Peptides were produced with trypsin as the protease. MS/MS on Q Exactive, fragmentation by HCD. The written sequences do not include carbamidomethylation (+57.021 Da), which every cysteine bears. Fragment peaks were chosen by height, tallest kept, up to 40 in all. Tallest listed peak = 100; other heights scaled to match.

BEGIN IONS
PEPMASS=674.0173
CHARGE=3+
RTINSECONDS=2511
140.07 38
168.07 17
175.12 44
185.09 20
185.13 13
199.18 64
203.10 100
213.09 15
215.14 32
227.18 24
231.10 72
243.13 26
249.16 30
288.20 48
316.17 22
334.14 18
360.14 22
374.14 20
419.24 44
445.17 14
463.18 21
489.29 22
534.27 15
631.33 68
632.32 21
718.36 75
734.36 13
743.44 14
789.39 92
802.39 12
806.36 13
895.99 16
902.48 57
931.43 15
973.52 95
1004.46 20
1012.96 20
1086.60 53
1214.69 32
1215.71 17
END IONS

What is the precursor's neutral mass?
The value is 2019.030 Da, the product of (m/z − 1.00728) and 3.

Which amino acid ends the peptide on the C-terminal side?
Arginine, i.e. R.

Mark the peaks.
y(1)	175.12
internal SP	185.09
internal AI	185.13
a(2)	203.10
b(2)-H2O	213.09
b(2)	231.10
y(2)	288.20
y(5)²⁺	316.17
internal FDA	334.14
b(3)	360.14
y(3)	419.24
y(4)	534.27
y(5)	631.33
y(6)	718.36
y(7)	789.39
b(7)	806.36
y(8)	902.48
y(9)	973.52
y(10)	1086.60
y(11)	1214.69

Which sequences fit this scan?
TEEFDAIKIALASPDMIR 0.99

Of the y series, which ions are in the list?
y1, y2, y3, y4, y5, y6, y7, y8, y9, y10 and y11.

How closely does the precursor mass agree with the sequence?
The calculated m/z equals 674.0188; accordingly, the error equals -2.3 ppm.

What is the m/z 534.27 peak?
Ion y(4) is the peak at m/z 534.27: the last 4 residues (DMIR), charge 1+.